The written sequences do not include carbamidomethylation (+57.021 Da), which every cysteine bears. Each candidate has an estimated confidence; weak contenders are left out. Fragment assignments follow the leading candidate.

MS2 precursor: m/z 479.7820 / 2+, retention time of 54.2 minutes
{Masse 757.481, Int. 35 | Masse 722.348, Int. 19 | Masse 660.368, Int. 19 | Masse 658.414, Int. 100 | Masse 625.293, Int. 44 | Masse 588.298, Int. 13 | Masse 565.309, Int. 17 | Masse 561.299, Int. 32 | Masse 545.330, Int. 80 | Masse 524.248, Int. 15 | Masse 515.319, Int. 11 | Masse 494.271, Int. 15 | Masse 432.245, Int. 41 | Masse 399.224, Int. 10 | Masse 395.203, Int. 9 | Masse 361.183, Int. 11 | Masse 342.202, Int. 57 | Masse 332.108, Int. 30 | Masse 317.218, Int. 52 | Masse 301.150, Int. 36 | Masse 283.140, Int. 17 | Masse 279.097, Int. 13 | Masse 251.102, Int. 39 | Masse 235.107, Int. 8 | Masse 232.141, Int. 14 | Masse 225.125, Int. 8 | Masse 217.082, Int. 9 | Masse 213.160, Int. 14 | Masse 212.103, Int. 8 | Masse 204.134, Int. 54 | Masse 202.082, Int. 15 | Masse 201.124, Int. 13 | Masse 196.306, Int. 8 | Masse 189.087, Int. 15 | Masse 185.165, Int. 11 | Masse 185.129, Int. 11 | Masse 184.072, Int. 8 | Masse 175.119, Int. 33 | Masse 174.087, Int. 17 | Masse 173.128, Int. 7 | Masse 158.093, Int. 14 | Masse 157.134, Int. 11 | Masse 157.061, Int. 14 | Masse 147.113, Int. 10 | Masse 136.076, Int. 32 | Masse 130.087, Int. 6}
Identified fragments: 130.087 y1-NH3 | 147.113 y1 | 174.087 a2 | 184.072 b2-H2O | 185.165 internal-VI-CO | 202.082 b2 | 204.134 y2 | 213.160 internal-VI | 283.140 b3-H2O | 301.150 b3 | 317.218 y3 | 342.202 internal-ILD | 399.224 internal-LDLG | 432.245 y4 | 545.330 y5 | 658.414 y6 | 757.481 y7
Suggested sequence: NSVILDLGK, 99%
Molecular formula: C42H75N11O14
Theoretical neutral mass: 957.5495 Da
Mass error: -0.1 ppm
Matched intensity: 53%
Backbone bonds with an ion: 7 of 8
Protein's organism: Mus musculus

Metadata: Species of origin: Mus musculus. The sample: material: soleus muscle fiber sarcoplasm, laser-microdissected; extract: tryptic digest. The protein sample was treated with trypsin for digestion. The instrument was Q Exactive.